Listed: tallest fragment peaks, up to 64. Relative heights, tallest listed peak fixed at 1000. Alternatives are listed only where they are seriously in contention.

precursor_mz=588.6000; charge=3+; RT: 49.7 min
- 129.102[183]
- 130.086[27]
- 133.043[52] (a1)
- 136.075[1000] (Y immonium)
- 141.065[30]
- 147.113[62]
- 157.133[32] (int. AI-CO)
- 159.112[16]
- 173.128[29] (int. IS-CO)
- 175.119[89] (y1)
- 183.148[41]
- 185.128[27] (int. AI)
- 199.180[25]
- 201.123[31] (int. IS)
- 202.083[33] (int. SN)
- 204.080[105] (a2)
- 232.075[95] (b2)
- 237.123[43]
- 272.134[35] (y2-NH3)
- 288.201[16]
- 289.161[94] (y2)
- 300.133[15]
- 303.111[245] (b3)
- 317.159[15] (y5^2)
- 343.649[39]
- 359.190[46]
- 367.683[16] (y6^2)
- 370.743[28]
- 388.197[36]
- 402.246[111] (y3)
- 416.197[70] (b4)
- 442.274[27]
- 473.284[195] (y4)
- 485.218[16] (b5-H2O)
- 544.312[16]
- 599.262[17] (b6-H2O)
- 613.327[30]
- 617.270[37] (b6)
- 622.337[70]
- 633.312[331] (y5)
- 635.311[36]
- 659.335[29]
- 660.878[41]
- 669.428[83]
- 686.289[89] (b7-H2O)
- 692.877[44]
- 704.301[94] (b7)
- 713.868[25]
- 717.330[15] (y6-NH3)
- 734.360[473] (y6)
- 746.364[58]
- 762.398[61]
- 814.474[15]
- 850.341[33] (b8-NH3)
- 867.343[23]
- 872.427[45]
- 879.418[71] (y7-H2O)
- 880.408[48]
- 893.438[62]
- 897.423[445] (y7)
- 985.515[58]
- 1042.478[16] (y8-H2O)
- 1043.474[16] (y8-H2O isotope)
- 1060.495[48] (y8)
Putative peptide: C(cam)AAISNSYYTC(cam)AINR
Posterior probability: 99%
Modified residues: carbamidomethylation on C1 and carbamidomethylation on C11
Molecular formula: C73H114N22O25S2
Calculated mass: 1762.7767 Da
Mass error: +0.8 ppm
Matched intensity: 74%
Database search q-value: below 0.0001
From protein: Beta-ureidopropionase (100113520, A0A7M7G525)
Residues: 268-282
Species: Nasonia vitripennis
Precursor neutral mass: 1762.778 Da

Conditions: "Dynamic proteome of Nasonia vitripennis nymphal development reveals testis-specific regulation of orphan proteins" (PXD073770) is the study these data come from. The sample was taken from Nasonia vitripennis. The protease used was trypsin. Measurements were performed with Q Exactive HF as the instrument.